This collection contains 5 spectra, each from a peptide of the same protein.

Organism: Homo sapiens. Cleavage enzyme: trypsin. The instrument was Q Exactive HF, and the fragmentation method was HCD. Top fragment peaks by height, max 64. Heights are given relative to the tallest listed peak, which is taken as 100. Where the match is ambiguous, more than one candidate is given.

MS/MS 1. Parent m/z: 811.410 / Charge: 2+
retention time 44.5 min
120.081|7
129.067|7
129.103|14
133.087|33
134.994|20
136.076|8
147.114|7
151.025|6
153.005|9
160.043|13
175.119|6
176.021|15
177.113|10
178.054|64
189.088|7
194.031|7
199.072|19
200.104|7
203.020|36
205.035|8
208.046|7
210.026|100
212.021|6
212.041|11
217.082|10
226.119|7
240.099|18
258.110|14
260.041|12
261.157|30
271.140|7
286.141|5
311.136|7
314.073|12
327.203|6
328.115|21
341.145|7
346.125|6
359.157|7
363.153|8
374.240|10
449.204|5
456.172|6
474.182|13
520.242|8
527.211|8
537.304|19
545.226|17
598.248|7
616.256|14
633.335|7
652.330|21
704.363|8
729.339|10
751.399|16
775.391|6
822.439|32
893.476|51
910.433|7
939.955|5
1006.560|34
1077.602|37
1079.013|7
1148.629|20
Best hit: DTEQAALAAVDYINK
Estimated confidence: 99%
Assignments: y1-H2O = 129.103, immonium Y = 136.076, y1 = 147.114, a2 = 189.088, b2-H2O = 199.072, int(QA) = 200.104, b2 = 217.082, int(EQ-H2O) = 240.099, int(EQ) = 258.110, y2 = 261.157, int(QAA) = 271.140, int(AVD) = 286.141, int(AALA) = 327.203, b3-H2O = 328.115, int(TEQ-H2O) = 341.145, b3 = 346.125, int(TEQ) = 359.157, y3 = 374.240, int(AVDY) = 449.204, b4-H2O = 456.172, b4 = 474.182, b5-H2O = 527.211, y4 = 537.304, b5 = 545.226, b6-H2O = 598.248, b6 = 616.256, y5 = 652.330, b7 = 729.339, y6 = 751.399, y7 = 822.439, y8 = 893.476, y9 = 1006.560, y10 = 1077.602, y11 = 1148.629

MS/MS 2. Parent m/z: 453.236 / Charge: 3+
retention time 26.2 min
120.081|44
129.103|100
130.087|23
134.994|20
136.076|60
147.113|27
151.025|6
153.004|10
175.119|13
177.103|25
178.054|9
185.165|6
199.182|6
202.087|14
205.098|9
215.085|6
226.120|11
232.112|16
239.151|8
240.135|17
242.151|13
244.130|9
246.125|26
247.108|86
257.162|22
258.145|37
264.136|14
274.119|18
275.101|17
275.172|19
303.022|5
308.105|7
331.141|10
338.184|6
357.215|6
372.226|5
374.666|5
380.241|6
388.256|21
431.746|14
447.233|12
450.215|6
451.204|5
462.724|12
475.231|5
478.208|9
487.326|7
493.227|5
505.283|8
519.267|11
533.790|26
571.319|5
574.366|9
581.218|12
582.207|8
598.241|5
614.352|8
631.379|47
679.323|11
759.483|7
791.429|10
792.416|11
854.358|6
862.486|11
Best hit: QYGFCKGSVIQK
Estimated confidence: 99%
Assignments: immonium F = 120.081, y1-H2O = 129.103, y1-NH3 = 130.087, immonium Y = 136.076, y1 = 147.113, int(GF-CO) = 177.103, int(GF) = 205.098, int(GSV-H2O) = 226.120, int(CK) = 232.112, int(IQ) = 242.151, int(GSV) = 244.130, y2-H2O = 257.162, y2-NH3 = 258.145, a2 = 264.136, b2-H2O = 274.119, b2-NH3 = 275.101, y2 = 275.172, int(GFC) = 308.105, b3-H2O = 331.141, int(GSVI) = 357.215, int(KGSV) = 372.226, y7^2 = 380.241, y3 = 388.256, y8^2 = 431.746, precursor-H2O^3 = 447.233, b4-H2O = 478.208, y4 = 487.326, y9^2 = 505.283, y10^2 = 533.790, b5-H2O = 581.218, b5-NH3 = 582.207, y6-NH3 = 614.352, y6 = 631.379, y7 = 759.483, b8-NH3 = 854.358, y8 = 862.486

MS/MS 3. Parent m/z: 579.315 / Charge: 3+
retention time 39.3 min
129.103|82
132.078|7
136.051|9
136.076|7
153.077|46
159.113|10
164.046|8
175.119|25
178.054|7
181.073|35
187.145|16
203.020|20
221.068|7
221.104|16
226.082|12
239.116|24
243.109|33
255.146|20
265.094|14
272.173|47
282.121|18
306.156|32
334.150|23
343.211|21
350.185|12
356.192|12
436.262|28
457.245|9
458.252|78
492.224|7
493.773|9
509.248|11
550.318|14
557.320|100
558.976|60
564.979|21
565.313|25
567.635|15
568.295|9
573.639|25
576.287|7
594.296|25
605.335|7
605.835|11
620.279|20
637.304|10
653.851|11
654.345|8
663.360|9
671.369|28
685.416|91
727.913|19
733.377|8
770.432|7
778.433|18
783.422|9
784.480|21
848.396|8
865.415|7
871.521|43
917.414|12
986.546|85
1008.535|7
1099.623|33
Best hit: (carb)-HTLNQIDSVKVWPR
Estimated confidence: 85%
Assignments: a1 = 153.077, y1 = 175.119, b1 = 181.073, int(NQ) = 243.109, y2-NH3 = 255.146, y2 = 272.173, b2 = 282.121, y5^2 = 343.211, int(LNQ) = 356.192, y7^2 = 436.262, int(TLNQ) = 457.245, y3 = 458.252, b4-NH3 = 492.224, y8^2 = 493.773, b4 = 509.248, y9^2 = 550.318, y4 = 557.320, precursor-NH3^3 = 573.639, y10-H2O^2 = 605.335, y10-NH3^2 = 605.835, b5-NH3 = 620.279, b5 = 637.304, y11^2 = 671.369, y5 = 685.416, y12^2 = 727.913, y13^2 = 778.433, y6 = 784.480, b7-NH3 = 848.396, b7 = 865.415, y7 = 871.521, y8 = 986.546, y9 = 1099.623

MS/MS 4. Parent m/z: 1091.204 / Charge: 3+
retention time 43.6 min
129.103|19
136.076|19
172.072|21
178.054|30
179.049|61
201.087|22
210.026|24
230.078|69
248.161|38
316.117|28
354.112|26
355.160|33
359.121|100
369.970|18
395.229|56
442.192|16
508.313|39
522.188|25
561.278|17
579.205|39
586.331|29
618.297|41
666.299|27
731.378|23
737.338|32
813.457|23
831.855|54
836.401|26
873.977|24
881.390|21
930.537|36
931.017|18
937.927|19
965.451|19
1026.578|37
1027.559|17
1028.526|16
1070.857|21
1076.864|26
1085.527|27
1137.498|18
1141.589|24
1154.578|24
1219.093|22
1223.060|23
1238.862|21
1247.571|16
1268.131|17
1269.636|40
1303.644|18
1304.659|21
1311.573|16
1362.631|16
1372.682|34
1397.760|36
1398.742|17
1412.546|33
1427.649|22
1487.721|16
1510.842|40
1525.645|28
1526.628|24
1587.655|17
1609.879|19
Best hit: (carb)-QQTQHAVEGDC(cam)DIHVLKQDGQFSVLFTK
Estimated confidence: 85%
Assignments: y1-H2O = 129.103, b1 = 172.072, y2 = 248.161, y3 = 395.229, y4 = 508.313, b5 = 666.299, b6 = 737.338, b14^2 = 831.855, b7 = 836.401, y15^2 = 873.977, b15^2 = 881.390, y16^2 = 930.537, b16^2 = 937.927, b8 = 965.451, y9 = 1026.578, precursor-NH3^3 = 1085.527, b10 = 1137.498, y10 = 1141.589, y22^2 = 1268.131, y11 = 1269.636, y23^2 = 1303.644, y12 = 1397.760, b12 = 1412.546, y13 = 1510.842, b13 = 1525.645, y14 = 1609.879

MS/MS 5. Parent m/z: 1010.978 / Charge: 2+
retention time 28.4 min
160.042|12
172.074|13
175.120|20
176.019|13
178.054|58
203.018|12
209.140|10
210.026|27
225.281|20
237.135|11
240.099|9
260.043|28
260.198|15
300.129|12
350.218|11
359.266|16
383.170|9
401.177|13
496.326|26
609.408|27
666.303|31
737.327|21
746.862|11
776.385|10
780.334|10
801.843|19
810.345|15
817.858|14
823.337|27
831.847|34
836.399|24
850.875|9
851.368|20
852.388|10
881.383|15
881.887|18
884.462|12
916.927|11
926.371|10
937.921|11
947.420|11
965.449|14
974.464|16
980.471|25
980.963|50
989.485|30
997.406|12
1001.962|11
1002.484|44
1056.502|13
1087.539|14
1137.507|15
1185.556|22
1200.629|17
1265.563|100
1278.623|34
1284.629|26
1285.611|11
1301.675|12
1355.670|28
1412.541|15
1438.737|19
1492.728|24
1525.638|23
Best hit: (carb)-QQTQHAVEGDC(cam)DIHVLK
Estimated confidence: 90%
Assignments: b1 = 172.074, int(HV-CO) = 209.140, int(HV) = 237.135, y2 = 260.198, b2 = 300.129, int(IHV) = 350.218, y3 = 359.266, b3-H2O = 383.170, b3 = 401.177, y4 = 496.326, y5 = 609.408, b5 = 666.303, b6 = 737.327, y13^2 = 746.862, b14-NH3^2 = 823.337, b14^2 = 831.847, b7 = 836.399, b15^2 = 881.383, b15^2 iso1 = 881.887, y7 = 884.462, y16-NH3^2 = 916.927, b16^2 = 937.921, b8-H2O = 947.420, b8 = 965.449, precursor-H2O^2 = 1001.962, precursor-NH3^2 = 1002.484, y9 = 1056.502, b10 = 1137.507, y10 = 1185.556, y11 = 1284.629, y12 = 1355.670, b12 = 1412.541, y13 = 1492.728, b13 = 1525.638

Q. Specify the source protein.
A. Alpha-2-HS-glycoprotein (AHSG, P12763, Bos taurus).

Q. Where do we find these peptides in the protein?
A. DTEQAALAAVDYINK (36-50), HTLNQIDSVKVWPR (58-71), QQTQHAVEGDCDIHVLK (104-120), QQTQHAVEGDCDIHVLKQDGQFSVLFTK (104-131), QYGFCKGSVIQK (226-237).

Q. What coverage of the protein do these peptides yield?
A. The covered part amounts to 69 of 359 residues (19%).